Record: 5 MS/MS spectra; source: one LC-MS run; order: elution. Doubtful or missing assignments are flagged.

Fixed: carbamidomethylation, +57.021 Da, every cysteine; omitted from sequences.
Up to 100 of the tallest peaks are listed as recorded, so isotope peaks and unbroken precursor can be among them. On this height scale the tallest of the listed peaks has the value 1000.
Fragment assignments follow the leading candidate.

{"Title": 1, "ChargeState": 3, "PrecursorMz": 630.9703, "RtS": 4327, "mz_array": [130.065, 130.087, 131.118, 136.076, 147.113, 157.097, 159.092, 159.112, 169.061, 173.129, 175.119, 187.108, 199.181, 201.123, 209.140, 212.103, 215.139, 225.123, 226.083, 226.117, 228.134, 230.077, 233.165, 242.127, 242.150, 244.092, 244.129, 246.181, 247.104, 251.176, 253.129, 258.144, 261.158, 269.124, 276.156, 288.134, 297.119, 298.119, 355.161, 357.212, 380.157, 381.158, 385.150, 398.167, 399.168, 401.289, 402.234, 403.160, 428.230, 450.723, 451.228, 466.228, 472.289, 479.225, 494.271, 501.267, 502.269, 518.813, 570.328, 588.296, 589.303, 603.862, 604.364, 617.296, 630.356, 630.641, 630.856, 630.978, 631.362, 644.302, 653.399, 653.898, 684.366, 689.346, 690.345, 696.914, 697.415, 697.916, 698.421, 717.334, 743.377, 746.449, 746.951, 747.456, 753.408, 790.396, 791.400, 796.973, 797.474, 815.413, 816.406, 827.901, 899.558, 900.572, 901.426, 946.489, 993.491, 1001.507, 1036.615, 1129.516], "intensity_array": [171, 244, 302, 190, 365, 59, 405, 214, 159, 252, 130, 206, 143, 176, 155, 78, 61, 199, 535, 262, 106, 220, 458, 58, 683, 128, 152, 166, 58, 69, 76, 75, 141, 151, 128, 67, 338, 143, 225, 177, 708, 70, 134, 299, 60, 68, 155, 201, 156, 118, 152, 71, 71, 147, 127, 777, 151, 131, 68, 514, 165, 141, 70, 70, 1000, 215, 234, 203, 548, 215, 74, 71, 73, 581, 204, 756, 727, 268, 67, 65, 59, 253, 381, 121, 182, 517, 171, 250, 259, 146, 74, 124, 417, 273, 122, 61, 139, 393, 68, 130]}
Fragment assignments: y1-NH3 at 130.087, y1 at 147.113, W immonium at 159.092, b2-NH3 at 225.123, internal GGD at 230.077, b2 at 242.150, y2-H2O at 258.144, y2 at 276.156, internal PQE at 355.161, internal WTD-H2O at 385.150, internal WTD at 403.160, b3 at 428.230, y8-H2O^2+ at 450.723, y8-H2O^2+ iso1 at 451.228, y4 at 501.267, y4 iso1 at 502.269, y5 at 588.296, y5 iso1 at 589.303, b5 at 644.302, y6 at 689.346, y6 iso1 at 690.345, b6 at 743.377, y7 at 790.396, y7 iso1 at 791.400, y8-NH3 at 901.426, y11-H2O at 1129.516
What it could be:
- IQWTDVGGDQTTSPQEK via the M+1 peak (99%)
Chemical formula: C80H124N22O31
Explained intensity: 31%
Residues the ladder does not order: I1-Q2, T4-D5, G7-Q10, P14-Q15

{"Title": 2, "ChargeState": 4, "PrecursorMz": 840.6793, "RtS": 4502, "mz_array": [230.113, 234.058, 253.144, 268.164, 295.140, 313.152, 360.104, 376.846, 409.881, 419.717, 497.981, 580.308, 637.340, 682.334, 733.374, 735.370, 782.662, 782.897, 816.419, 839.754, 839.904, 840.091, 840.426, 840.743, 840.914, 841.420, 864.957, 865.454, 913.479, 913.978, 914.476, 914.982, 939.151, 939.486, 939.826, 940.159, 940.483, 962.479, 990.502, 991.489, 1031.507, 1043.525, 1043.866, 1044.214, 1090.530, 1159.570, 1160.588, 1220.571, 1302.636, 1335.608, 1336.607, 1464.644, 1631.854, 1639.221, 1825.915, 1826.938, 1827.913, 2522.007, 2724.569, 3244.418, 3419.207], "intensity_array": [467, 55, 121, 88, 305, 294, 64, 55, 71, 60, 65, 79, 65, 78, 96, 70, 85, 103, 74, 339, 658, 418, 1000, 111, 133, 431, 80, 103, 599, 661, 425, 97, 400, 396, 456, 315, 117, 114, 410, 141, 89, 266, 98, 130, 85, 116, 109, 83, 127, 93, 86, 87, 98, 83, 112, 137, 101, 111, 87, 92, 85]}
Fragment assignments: b2 at 230.113, internal PAV at 268.164, internal QPS-H2O at 295.140, internal QPS at 313.152, internal PSQPAV at 580.308, y13^2+ at 816.419, y14^2+ at 864.957, y14^2+ iso1 at 865.454, y15^2+ at 913.479, y15^2+ iso1 at 913.978, y15^2+ iso2 at 914.476, y15^2+ iso3 at 914.982, y24^3+ at 939.151, y24^3+ iso1 at 939.486, y24^3+ iso2 at 939.826, y24^3+ iso3 at 940.159, y16-NH3^2+ at 962.479, y9 at 1159.570, y13 at 1631.854, y15 at 1825.915
What it could be:
- TQPSQPAVLQTHQDPPPYVIENEQENLRK via the M+3 peak (55%)
- something else (45%)

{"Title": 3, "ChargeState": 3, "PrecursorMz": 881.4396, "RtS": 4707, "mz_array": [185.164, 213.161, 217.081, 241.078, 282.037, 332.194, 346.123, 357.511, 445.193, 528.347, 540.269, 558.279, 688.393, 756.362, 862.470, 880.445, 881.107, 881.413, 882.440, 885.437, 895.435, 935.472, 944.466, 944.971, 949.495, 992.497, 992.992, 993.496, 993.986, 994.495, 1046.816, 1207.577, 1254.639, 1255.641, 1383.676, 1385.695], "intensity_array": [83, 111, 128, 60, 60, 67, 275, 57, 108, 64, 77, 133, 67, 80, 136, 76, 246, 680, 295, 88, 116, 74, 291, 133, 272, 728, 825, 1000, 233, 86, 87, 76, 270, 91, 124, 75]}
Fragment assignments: a2 at 185.164, b2 at 213.161, y3 at 332.194, internal SEE at 346.123, internal VSEE at 445.193, b5-H2O at 540.269, b5 at 558.279, y7 at 756.362, y18^2+ at 895.435, y20^2+ at 992.497, y20^2+ iso1 at 992.992, y20^2+ iso2 at 993.496
What it could be:
- LVSEEVPPPAAGTAHDISLSSSYNAK via the M+2 peak (60%)
- something else (40%)

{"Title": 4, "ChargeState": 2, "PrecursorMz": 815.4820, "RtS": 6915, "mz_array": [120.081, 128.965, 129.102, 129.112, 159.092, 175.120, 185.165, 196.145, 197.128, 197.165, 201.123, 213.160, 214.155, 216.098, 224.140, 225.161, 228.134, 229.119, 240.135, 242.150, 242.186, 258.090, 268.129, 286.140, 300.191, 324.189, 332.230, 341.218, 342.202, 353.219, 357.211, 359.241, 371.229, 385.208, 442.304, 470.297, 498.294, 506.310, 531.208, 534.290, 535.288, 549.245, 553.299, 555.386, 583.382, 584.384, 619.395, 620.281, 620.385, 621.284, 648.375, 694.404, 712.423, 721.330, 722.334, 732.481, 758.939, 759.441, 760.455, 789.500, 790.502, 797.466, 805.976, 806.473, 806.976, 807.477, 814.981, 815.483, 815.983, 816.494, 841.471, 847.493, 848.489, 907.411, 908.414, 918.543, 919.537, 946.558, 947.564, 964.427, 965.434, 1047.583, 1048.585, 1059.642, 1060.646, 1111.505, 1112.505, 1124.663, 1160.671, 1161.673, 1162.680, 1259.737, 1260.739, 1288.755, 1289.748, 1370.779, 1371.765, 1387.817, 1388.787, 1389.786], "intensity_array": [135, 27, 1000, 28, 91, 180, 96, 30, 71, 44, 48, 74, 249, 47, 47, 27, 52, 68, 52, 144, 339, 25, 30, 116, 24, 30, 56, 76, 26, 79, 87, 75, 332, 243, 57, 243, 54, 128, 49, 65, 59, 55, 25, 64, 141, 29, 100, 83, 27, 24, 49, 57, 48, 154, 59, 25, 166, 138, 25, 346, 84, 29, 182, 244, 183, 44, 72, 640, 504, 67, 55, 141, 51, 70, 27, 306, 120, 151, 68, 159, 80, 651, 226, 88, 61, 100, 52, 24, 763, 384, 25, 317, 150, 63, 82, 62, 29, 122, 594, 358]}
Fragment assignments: y1-H2O at 129.102, a2 at 214.155, b2-H2O at 224.140, b2 at 242.150, internal LVS at 300.191, b3-NH3 at 324.189, y3 at 332.230, b3 at 341.218, y5 at 534.290, b5-NH3 at 553.299, y13^2+ at 694.404, y7 at 760.455, precursor-H2O^2+ at 805.976, precursor-NH3^2+ at 806.473, precursor-NH3^2+ iso1 at 806.976, precursor-NH3^2+ iso2 at 807.477, precursor^2+ at 814.981, precursor^2+ iso1 at 815.483, precursor^2+ iso2 at 815.983, y8 at 847.493, y8 iso1 at 848.489, y9 at 946.558, y9 iso1 at 947.564, y10 at 1059.642, y10 iso1 at 1060.646, y11 at 1160.671, y11 iso1 at 1161.673, y11 iso2 at 1162.680, y12 at 1288.755, y12 iso1 at 1289.748, y13-NH3 at 1370.779, y13 at 1387.817
What it could be:
- QIVQTLVSLLSDGKK via the M+1 peak (99%)
Chemical formula: C72H129N19O23
Explained intensity: 42%
Residues the ladder does not order: Q1-I2, S11-D12, G13-K15

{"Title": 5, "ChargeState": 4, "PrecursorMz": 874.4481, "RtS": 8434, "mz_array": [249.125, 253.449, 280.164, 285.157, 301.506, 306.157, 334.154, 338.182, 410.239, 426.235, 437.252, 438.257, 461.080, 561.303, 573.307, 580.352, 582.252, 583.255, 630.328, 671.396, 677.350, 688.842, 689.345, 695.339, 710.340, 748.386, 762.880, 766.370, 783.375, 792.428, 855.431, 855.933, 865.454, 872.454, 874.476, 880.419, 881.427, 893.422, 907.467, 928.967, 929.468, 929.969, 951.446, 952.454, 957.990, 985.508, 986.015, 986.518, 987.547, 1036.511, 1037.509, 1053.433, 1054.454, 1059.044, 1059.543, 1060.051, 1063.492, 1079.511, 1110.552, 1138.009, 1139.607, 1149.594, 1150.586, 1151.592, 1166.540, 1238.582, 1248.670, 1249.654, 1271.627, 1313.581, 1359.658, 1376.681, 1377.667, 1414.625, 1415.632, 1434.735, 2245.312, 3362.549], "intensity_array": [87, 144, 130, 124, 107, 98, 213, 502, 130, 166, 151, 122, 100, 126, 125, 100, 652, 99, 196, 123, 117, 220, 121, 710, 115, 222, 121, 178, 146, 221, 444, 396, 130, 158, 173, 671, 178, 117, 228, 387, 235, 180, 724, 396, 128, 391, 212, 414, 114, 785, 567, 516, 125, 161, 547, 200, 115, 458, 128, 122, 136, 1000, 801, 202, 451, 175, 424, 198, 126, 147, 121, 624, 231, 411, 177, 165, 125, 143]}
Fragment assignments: internal PSLQ at 426.235, y4 at 582.252, y4 iso1 at 583.255, y12^2+ at 688.842, y12^2+ iso1 at 689.345, y5 at 695.339, b6 at 748.386, y6 at 766.370, b14^2+ at 855.431, b14^2+ iso1 at 855.933, y7 at 880.419, y7 iso1 at 881.427, b15^2+ at 928.967, b15^2+ iso1 at 929.468, b15^2+ iso2 at 929.969, y8 at 951.446, y8 iso1 at 952.454, b16^2+ at 985.508, b16^2+ iso1 at 986.015, b16^2+ iso2 at 986.518, b17^2+ at 1059.044, b17^2+ iso1 at 1059.543, b17^2+ iso2 at 1060.051, y9 at 1079.511, y12-NH3 at 1359.658, y12 at 1376.681
What it could be:
- KVYIEDLKEEFVTDFIFPSLQANAIYEDR via the M+2 peak (90%)
Chemical formula: C162H242N36O50
Explained intensity: 44%
Residues the ladder does not order: K1-D6, L7-D14, P18-L20, Y26-R29

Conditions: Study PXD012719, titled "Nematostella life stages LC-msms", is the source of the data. Source species: Nematostella vectensis. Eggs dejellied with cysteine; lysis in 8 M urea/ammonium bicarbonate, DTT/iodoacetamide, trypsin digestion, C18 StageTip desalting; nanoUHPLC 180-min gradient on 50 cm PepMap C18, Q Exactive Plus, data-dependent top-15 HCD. The proteins had been digested by trypsin. Fragmented using HCD.